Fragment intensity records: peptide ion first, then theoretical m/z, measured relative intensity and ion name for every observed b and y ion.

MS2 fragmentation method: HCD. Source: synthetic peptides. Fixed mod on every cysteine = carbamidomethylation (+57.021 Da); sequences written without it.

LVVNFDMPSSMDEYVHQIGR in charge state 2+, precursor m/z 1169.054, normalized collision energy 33
175.119 100.0 "y1"
213.160 94.3 "b2"
232.140 40.9 "y2"
345.224 49.2 "y3"
473.283 30.0 "y4"
610.342 57.4 "y5"
1518.701 92.9 "y13"

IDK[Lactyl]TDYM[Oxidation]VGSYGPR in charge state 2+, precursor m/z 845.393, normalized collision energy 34
175.119 33.9 "y1"
229.118 17.1 "b2"
272.172 16.3 "y2"
329.193 30.8 "y3"
429.234 46.6 "b3"
492.257 20.7 "y4"
530.282 7.2 "b4"
579.289 13.1 "y5"
636.310 100.0 "y6"
731.338 6.2 "y12++"
735.378 64.1 "y7"
882.414 26.6 "y8"
1045.477 44.2 "y9"
1160.504 55.7 "y10"
1261.552 61.1 "y11"
1576.695 6.8 "y13"

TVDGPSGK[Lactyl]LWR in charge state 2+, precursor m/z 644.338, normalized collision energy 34
175.119 24.9 "y1"
201.123 26.0 "b2"
316.150 7.1 "b3"
361.198 10.3 "y2"
373.172 1.1 "b4"
458.256 18.8 "y7++"
474.282 7.9 "y3"
486.767 4.2 "y8++"
614.278 2.2 "b7"
674.398 6.5 "y4"
731.420 19.4 "y5"
818.452 21.5 "y6"
915.505 32.2 "y7"
972.526 62.9 "y8"
1087.553 100.0 "y9"
1186.621 1.2 "y10"

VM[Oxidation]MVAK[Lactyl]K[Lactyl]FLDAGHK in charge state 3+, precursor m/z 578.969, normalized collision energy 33
147.113 26.3 "y1"
247.111 40.3 "b2"
284.172 17.7 "y2"
341.193 13.5 "y3"
378.152 40.7 "b3"
412.230 57.4 "y4"
477.220 23.3 "b4"
494.267 6.0 "y8++"
527.257 65.1 "y5"
548.257 17.8 "b5"
594.325 15.7 "y9++"
629.843 8.6 "y10++"
640.341 63.0 "y6"
662.338 3.3 "b10++"
679.377 6.9 "y11++"
744.898 5.9 "y12++"
748.373 30.0 "b6"
787.410 100.0 "y7"
818.415 2.8 "y13++"
948.489 7.3 "b7"
987.526 64.5 "y8"
1187.642 10.6 "y9"
1258.679 29.7 "y10"
1357.747 3.9 "y11"